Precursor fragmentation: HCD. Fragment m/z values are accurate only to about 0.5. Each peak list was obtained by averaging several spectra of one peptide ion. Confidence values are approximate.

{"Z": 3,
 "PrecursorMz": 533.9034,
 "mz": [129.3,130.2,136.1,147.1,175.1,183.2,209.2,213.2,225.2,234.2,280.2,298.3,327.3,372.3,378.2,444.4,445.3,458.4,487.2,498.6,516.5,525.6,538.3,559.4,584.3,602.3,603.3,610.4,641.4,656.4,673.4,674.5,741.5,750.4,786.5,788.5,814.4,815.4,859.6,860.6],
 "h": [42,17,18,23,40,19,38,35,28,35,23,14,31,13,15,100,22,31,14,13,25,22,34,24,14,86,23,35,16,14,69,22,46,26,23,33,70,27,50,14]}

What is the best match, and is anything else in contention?
SHM[+15.9949]DDPDINDPISK, probability 0.99

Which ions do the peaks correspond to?
147.1,y1 +K
234.2,y2 +S
444.4,y4 +PI
559.4,y5 +D
280.2,y5 2+
673.4,y6 +N
786.5,y7 +I
225.2,b2 +SH
372.3,b3 +M[+15.9949]
487.2,b4 +D
602.3,b5 +D
814.4,b7 +PD
656.4,y6-NH3
584.3,b5-H2O
445.3,y4 iso1
603.3,b5 iso1
674.5,y6 iso1
815.4,b7 iso1

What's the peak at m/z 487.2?
At m/z 487.2: b4, corresponding to the first 4 residues (SHMD), charge 1+.

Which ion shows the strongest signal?
At m/z 444.4 the ion is y4, which denotes the last 4 residues (PISK), charge 1+.